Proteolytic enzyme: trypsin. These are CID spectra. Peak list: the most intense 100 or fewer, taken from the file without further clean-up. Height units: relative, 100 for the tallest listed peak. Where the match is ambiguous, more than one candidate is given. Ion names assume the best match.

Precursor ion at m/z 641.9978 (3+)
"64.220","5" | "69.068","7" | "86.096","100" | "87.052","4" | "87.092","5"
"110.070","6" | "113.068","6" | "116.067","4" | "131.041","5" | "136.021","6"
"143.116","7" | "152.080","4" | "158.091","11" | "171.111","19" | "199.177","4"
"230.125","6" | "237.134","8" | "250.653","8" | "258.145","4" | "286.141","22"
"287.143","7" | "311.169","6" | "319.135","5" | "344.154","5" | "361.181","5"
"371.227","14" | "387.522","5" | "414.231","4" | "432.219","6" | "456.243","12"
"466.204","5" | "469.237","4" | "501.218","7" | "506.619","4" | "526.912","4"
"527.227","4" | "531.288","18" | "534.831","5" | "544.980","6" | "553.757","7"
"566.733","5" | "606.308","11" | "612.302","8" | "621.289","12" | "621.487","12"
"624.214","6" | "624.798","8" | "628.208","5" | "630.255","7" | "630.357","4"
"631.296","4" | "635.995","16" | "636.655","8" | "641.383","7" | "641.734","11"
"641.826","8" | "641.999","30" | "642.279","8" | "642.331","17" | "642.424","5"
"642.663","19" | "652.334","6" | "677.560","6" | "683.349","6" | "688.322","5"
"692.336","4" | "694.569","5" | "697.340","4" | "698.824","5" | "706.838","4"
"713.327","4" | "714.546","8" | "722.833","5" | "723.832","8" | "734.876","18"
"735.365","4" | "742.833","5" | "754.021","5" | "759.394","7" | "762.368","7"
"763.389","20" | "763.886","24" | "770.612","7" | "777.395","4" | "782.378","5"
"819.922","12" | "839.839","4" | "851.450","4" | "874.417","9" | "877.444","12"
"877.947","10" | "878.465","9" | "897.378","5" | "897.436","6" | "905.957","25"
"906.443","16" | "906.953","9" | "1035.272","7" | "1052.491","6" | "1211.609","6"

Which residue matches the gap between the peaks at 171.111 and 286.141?
gap=115.030; residue=aspartate (D); residue mass=115.027

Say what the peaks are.
mz,ion
86.10,Imm-L/I
110.07,Imm-H
143.12,a2
158.09,y1-NH3
171.11,b2
237.13,int. VH
258.15,a3
286.14,b3
287.14,b3 iso1
344.15,y3-NH3
361.18,y3
432.22,y4
456.24,b5
469.24,b10^2
531.29,y5
606.31,y11^2
630.36,y6
636.00,prec-H2O^3
642.00,prec^3
642.33,prec^3 iso1
642.66,prec^3 iso2
697.34,b14^2
734.88,y14^2
759.39,y7
763.39,y15^2
763.89,y15^2 iso1
819.92,y16^2
874.42,y8
877.44,y17^2
877.95,y17^2 iso1
897.44,y18-NH3^2
905.96,y18^2
1211.61,y11

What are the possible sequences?
IGDLGGTVHSIDEVVAGER - 0.99

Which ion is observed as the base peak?
m/z 86.096 is assigned as Imm-L/I, that is, the immonium ion of leucine or isoleucine.

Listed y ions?
y3, y4, y5, y6, y7, y8, y11, y14, y15, y16, y17 and y18.